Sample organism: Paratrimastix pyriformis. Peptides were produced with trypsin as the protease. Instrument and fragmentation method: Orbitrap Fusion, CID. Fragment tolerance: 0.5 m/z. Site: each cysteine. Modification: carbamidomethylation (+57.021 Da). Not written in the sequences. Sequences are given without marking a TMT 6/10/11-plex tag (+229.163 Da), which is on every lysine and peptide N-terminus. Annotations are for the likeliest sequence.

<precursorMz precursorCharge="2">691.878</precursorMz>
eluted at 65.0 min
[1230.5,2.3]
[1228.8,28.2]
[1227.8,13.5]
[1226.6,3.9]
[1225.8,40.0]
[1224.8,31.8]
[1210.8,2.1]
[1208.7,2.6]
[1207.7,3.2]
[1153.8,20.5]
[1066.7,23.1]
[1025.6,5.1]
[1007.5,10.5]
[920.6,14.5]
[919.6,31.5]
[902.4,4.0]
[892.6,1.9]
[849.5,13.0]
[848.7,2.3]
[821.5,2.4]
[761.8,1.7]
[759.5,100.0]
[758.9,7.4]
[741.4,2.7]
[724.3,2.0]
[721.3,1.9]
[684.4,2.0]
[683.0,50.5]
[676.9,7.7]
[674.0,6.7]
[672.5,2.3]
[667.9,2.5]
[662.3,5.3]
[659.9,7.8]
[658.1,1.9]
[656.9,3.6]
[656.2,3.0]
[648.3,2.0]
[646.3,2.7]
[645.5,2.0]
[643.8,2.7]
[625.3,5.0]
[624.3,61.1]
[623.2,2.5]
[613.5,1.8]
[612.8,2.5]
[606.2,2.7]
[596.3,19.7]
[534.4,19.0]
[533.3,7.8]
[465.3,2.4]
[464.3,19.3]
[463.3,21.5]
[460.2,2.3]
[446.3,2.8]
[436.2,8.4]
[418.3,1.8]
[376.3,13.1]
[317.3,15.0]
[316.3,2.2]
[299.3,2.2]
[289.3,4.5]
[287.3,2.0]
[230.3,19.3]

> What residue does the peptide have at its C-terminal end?
Residue: lysine (K).

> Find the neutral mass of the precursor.
Take the m/z, subtract 1.00728, multiply what remains by 2, and you get 1381.741 Da.

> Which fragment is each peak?
289.3 a1, 317.3 b1, 376.3 y1, 436.2 a2, 446.3 b2-H2O, 463.3 y2, 464.3 b2, 465.3 b2 isotope, 534.4 y3, 596.3 a3, 624.3 b3, 625.3 b3 isotope, 645.5 y4-NH3, 683.0 p-H2O 2+, 741.4 y5-H2O, 759.5 y5, 821.5 a5, 849.5 b5, 919.6 y6, 920.6 y6 isotope, 1007.5 b7, 1066.7 y7

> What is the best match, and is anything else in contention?
* SFCPQASK 0.99

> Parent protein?
Cell wall regulatory locus protein (PAPYR_3051, A0ABQ8UNN9), residues 353 to 360.

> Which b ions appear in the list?
b1, b2, b3, b5 and b7.